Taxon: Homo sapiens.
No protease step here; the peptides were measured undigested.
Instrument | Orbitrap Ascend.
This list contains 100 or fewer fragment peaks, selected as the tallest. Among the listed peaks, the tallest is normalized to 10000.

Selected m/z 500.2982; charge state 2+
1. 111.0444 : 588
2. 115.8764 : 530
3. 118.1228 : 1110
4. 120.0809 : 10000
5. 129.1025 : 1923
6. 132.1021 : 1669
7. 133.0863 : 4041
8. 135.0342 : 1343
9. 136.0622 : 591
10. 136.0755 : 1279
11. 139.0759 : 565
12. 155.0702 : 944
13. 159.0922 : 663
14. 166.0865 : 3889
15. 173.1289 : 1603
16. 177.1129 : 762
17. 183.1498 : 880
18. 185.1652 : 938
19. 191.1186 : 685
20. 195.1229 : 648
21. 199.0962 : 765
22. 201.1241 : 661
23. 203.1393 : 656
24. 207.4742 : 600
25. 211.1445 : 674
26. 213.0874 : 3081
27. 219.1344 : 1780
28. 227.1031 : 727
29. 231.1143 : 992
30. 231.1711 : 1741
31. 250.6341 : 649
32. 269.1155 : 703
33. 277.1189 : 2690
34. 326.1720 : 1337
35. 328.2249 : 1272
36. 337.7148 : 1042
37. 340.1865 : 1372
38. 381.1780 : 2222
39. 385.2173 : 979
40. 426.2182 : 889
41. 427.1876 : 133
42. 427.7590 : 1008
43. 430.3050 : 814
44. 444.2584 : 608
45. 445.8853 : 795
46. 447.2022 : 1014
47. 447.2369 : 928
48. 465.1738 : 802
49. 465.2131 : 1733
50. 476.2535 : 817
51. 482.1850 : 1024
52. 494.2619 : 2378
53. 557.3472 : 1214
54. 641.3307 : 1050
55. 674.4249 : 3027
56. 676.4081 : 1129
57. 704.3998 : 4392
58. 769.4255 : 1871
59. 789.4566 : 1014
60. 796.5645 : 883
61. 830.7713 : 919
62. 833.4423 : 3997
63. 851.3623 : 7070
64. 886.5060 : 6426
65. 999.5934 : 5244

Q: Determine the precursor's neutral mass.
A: In daltons, 998.582, from (m/z − 1.00728) × 2.

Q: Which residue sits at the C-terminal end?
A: Valine (V).

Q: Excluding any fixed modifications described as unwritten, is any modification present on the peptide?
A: None to report.

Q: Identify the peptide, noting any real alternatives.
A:
* LPDPFAKIV	very strong

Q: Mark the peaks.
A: 120.0809 is immonium F, 183.1498 is a2, 211.1445 is b2, 231.1711 is y2, 326.1720 is b3, 337.7148 is y6^2+, 385.2173 is b7^2+, 430.3050 is y4, 444.2584 is int(PFAK), 557.3472 is int(PFAKI), 641.3307 is b6, 674.4249 is y6, 769.4255 is b7, 789.4566 is y7, 886.5060 is y8, 999.5934 is p

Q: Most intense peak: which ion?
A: The peak at m/z 120.0809 is the ion immonium F, which here means the immonium ion of phenylalanine.

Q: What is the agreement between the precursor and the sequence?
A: Error +1.8 ppm vs. calculated m/z 500.2973.

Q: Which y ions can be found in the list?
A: y2, y4, y6, y7 and y8.

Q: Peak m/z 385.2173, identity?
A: The peak at m/z 385.2173 is b7^2+: the first 7 residues (LPDPFAK), charge 2+.